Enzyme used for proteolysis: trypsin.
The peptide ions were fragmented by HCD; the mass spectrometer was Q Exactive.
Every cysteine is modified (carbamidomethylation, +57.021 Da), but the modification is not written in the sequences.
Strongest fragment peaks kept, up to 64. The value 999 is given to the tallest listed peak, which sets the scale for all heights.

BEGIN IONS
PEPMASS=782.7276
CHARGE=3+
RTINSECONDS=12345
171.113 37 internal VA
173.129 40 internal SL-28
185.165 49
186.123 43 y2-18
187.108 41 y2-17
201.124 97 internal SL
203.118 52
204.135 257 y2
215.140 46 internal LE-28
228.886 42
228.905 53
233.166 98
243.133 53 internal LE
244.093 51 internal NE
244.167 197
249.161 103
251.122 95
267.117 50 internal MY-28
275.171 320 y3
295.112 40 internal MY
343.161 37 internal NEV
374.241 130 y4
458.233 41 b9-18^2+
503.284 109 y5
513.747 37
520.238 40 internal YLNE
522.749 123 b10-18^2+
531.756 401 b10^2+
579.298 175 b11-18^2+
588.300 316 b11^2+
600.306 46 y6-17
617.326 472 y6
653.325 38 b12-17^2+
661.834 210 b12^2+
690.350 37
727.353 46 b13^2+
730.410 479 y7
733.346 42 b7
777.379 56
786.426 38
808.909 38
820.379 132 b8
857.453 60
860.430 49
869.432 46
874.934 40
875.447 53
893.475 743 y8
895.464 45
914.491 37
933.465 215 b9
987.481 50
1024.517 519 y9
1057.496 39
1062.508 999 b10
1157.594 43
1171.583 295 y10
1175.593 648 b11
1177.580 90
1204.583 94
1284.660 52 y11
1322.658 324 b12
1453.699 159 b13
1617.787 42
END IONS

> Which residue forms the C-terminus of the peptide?
K (lysine).

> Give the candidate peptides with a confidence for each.
- DGTTRTTSLELFMYLNEVAGK (99%)

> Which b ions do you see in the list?
b7, b8, b9, b10, b11, b12 and b13.

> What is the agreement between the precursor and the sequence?
Against the calculated m/z of 782.7264, the error is +1.6 ppm.

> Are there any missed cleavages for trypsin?
missed=1; after R5.